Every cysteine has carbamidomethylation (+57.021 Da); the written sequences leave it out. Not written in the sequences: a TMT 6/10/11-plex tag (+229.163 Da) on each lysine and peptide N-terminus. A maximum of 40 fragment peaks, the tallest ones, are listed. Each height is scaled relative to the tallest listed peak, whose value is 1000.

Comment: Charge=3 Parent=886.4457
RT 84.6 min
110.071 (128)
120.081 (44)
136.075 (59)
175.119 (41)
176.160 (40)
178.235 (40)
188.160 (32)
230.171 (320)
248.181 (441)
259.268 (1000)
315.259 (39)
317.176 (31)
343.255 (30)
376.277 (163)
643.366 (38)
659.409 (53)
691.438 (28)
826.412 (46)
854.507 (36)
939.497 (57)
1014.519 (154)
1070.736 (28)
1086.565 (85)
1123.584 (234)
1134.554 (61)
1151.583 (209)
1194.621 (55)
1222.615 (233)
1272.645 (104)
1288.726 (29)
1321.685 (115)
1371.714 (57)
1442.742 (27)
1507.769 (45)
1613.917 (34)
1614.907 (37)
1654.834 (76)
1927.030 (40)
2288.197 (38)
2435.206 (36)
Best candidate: AARDEQNHAVWFLYYLM(ox)ER
Probability: 90%
Mods: oxidation on M17
Molecular formula: C118[13C]4H178N31[15N]O33S
Precursor mass error: +3.5 ppm
Backbone bonds with an ion: 7 of 18
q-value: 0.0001
Protein's organism: Bacillus subtilis
Stretches of unproven order: A1-N7, L13-E18
Identified fragments: 175.119 (y1 +R) | 1014.519 (b7) | 1151.583 (b8 +H) | 1222.615 (b9 +A) | 1321.685 (b10 +V) | 1507.769 (b11 +W) | 1654.834 (b12 +F) | 826.412 (y6-CH4SO) | 939.497 (y7-CH4SO) | 1086.565 (y8-CH4SO) | 1272.645 (y9-CH4SO) | 1371.714 (y10-CH4SO) | 1442.742 (y11-CH4SO) | 1134.554 (b8-NH3) | 1123.584 (a8) | 1194.621 (a9) | 110.071 (immonium H) | 120.081 (immonium F) | 136.075 (immonium Y) | 230.171 (whole tag)

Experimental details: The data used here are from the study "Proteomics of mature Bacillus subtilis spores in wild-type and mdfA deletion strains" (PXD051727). Sample origin: Bacillus subtilis PY79. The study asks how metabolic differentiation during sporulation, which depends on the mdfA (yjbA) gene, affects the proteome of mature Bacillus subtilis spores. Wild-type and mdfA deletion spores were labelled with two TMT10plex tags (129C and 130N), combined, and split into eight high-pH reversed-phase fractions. Recorded for this sample: strain: PY79; material: mature spores; extract: high pH reversed-phase peptide fraction; fraction: 6. Digested with trypsin. Instrument = Orbitrap Fusion.